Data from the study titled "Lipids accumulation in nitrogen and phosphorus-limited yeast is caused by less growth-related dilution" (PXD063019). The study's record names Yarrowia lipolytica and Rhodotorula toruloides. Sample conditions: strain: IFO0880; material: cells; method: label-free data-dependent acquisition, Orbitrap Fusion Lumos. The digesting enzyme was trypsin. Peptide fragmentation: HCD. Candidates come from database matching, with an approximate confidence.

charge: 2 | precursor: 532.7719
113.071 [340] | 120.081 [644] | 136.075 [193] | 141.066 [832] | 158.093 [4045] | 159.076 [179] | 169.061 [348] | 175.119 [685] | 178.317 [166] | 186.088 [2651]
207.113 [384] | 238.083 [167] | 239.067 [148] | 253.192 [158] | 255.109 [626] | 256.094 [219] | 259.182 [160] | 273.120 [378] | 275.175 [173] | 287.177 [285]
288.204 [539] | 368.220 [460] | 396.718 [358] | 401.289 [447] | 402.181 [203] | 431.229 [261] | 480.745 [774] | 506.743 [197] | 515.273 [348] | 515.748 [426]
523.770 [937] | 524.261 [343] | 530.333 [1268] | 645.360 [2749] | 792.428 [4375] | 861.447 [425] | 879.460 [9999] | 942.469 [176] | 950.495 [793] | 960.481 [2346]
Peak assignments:
175.119 y1
288.204 y2
401.289 y3
530.333 y4
645.360 y5
792.428 y6
396.718 y6++
879.460 y7
950.495 y8
186.088 b2
273.120 b3
861.447 y7-H2O
431.229 y7-H2O++
169.061 b2-NH3
255.109 b3-H2O
256.094 b3-NH3
402.181 b4-H2O
158.093 a2
523.770 parent-H2O++
524.261 parent-NH3++
141.066 internal AS-H2O
159.076 internal AS
120.081 imm. F
Rank 1: NASFDELLR, almost certain, 99%
Modified residues: none; Mass error: -0.5 ppm; Cleavages seen: 8 of 8; Cleavage: one end was not made by the enzyme; Order not fixed by the main ion series: none